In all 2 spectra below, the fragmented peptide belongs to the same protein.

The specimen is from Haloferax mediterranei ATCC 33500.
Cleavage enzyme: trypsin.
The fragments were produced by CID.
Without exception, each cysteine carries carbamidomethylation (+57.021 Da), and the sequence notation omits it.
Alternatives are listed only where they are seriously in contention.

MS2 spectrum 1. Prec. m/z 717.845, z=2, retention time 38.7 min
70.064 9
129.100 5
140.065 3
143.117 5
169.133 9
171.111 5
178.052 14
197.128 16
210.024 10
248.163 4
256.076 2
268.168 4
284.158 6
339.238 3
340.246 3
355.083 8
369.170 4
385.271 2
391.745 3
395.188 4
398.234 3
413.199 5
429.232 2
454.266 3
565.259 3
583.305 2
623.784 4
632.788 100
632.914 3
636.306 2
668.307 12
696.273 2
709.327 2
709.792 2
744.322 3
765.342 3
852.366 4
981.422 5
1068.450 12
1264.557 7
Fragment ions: 248.163 is y2 +TK, 565.259 is y5 +ADM, 636.306 is y6 +A, 765.342 is y7 +E, 852.366 is y8 +S, 981.422 is y9 +E, 1068.450 is y10 +S, 1264.557 is y12 +PV, 632.788 is y12^2, 668.307 is y13^2 +A, 171.111 is b2 +VA, 268.168 is b3 +P, 454.266 is b5 +VS, 583.305 is b6 +E, 623.784 is y12-H2O^2, 143.117 is a2, 709.327 is parent-NH3^2, 169.133 is int. PV-CO, 197.128 is int. PV, 284.158 is int. PVS, 413.199 is int. PVSE, 70.064 is imm. P
Top hit: VAPVSESEAADMTK
Probability: 99%
Lower-ranked matches: none in contention

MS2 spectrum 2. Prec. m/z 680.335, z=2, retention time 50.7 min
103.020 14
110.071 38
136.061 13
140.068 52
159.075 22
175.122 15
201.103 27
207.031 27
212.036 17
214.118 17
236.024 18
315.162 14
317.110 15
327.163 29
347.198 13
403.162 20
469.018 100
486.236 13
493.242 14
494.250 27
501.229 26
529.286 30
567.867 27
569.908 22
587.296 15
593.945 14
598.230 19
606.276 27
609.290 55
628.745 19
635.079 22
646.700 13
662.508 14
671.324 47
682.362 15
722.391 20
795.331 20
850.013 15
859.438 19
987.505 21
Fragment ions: 175.122 is y1 +R, 347.198 is y3 +TA, 609.290 is y5 +FD, 722.391 is y6 +L, 859.438 is y7 +H, 987.505 is y8 +Q, 494.250 is y8^2, 587.296 is y10^2 +SV, 501.229 is b5, 159.075 is a2, 671.324 is parent-H2O^2, 315.162 is int. SVQ, 110.071 is imm. H
Top hit: ADSVQHLFDTAR
Probability: 99%
Lower-ranked matches: none in contention

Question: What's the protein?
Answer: acetate--CoA ligase (ADP-forming) (HFX_0998, I3R3A6).

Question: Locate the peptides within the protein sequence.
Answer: ADSVQHLFDTAR (274-285), VAPVSESEAADMTK (616-629).

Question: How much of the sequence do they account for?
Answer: Sequence coverage: 26/697 residues, 4%.